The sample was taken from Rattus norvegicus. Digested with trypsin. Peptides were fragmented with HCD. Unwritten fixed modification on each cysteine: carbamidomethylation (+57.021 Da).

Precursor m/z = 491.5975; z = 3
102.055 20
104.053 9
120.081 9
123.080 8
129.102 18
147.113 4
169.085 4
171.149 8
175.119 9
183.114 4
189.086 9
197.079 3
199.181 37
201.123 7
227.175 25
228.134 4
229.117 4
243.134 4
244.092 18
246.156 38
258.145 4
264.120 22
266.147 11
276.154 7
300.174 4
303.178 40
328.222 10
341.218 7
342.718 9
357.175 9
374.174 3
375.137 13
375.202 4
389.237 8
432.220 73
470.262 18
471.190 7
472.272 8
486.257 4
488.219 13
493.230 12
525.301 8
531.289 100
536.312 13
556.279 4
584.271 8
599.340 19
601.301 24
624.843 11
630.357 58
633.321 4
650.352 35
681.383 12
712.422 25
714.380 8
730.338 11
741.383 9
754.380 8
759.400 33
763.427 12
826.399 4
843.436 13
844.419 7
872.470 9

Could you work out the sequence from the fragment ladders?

Precursor at m/z 491.5975 and 3+, hence neutral mass 1471.771 Da.

y ions, from the C-terminus, starting at water plus a proton (19.018):
y1 175.119: +156.101 = R
y2 303.178: +128.059 = Q
y3 432.220: +129.042 = E
y4 531.289: +99.069 = V
y5 630.357: +99.068 = V
y6 759.400: +129.043 = E
From the end of the y ladder to the whole peptide (MH+): 713.38 = an unread stretch

b series (read from the N-terminus; start 1.007, a proton):
b2 227.175: +226.168 = a gap consistent with L/I + L/I
b3 341.218: +114.043 = N
b4 470.262: +129.044 = E
b5 601.301: +131.039 = M
b6 714.380: +113.079 = L/I

These singly charged ions give only part of the sequence: <gap 226.168>NEMLEVVEQR. Read L as L or I.

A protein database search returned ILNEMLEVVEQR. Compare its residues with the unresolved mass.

The gap of 226.168 is IL, calculated 226.168.
Total: 1471.770 Da calculated, 1471.771 Da from the precursor.

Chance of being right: 99%
Assigned peaks: y4 (531.289) | y3 (432.220) | y5 (630.357) | y2 (303.178) | a2 (199.181) | y6 (759.400) | b2 (227.175) | b5 (601.301) | Imm-E (102.055) | internal NE (244.092) | b4 (470.262) | internal LNEM (488.219) | y4++ (266.147) | y1 (175.119) | internal LNE (357.175) | Imm-M (104.053) | y6-H2O (741.383) | b6 (714.380) | b5-NH3 (584.271) | internal EV-CO (201.123) | b3 (341.218) | internal EV (229.117) | internal LE (243.134) | internal LN (228.134) | b7-NH3 (826.399) | internal EML (374.174)